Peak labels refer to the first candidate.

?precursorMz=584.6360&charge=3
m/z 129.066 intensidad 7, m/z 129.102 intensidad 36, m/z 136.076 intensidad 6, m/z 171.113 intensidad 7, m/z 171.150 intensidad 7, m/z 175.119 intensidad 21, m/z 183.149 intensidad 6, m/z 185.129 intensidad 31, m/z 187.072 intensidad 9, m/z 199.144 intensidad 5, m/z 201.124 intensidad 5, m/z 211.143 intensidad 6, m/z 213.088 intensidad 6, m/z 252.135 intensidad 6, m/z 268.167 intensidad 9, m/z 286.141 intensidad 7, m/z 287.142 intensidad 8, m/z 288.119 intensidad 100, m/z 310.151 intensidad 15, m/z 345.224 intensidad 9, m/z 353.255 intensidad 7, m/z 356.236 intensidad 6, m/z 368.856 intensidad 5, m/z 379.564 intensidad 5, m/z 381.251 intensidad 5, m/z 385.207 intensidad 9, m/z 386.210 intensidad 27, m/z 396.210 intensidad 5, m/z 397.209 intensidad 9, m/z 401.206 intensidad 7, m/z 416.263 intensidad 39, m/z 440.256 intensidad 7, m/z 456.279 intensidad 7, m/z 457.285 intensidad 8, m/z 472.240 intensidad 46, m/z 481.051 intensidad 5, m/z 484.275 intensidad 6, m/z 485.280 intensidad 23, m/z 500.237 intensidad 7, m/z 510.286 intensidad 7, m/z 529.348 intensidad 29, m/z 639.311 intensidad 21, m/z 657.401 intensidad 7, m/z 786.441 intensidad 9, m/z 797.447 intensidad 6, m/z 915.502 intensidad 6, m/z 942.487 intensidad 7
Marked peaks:
- 175.119: y1+ +R
- 345.224: y3+ +LG
- 416.263: y4+ +A
- 529.348: y5+ +L
- 657.401: y6+ +Q
- 786.441: y7+ +E
- 915.502: y8+ +E
- 310.151: b3+ +TAH
- 639.311: b6+ +LTD
- 500.237: internal EEQL
Interpretation: TAHLTDPTEEQLALGR
Confidence in the match: confident
Formula: C74H122N22O27 | Error: +0.7 ppm | Bonds covered: 9 of 15 | Source protein: BetA-family choline dehydrogenase (CCNA_01706, A0A0H3C822) | Protein positions: 217-232 | Taxon: Caulobacter vibrioides | Residues whose order the peaks leave open: T1-H3, L4-D6, P7-T8, L14-G15

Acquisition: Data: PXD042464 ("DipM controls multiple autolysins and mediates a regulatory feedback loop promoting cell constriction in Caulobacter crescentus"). The sample was obtained from Caulobacter vibrioides. Sample conditions: strain: NA1000 derivative; material: cells; extract: anti-FLAG co-immunoprecipitation after formaldehyde crosslinking. Digested with trypsin. MS2 spectra: HCD, acquired on Q Exactive Plus.